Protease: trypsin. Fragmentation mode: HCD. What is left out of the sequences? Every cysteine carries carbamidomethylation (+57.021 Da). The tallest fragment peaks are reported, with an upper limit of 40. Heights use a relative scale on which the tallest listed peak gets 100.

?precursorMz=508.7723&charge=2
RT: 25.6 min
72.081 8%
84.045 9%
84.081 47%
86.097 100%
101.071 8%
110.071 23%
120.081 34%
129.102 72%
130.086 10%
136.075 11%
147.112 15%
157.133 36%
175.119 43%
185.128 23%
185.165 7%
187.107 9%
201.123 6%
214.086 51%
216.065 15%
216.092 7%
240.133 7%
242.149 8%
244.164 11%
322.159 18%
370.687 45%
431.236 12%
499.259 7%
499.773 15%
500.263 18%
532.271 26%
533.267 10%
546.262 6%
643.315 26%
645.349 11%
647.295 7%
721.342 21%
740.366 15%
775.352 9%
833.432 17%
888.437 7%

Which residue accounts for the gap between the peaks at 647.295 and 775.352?
gap=128.057; residue=glutamine (Q); residue mass=128.059

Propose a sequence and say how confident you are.
KLQDEIDR
Reliability: firm
Not ruled out: none close

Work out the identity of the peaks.
86.097	imm(L/I)
84.081	imm(K-17)
175.119	y1
532.271	y4
775.352	y6
84.045	imm(E-18)
101.071	imm(Q)
888.437	y7
647.295	y5

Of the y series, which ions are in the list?
y1, y4, y5, y6 and y7.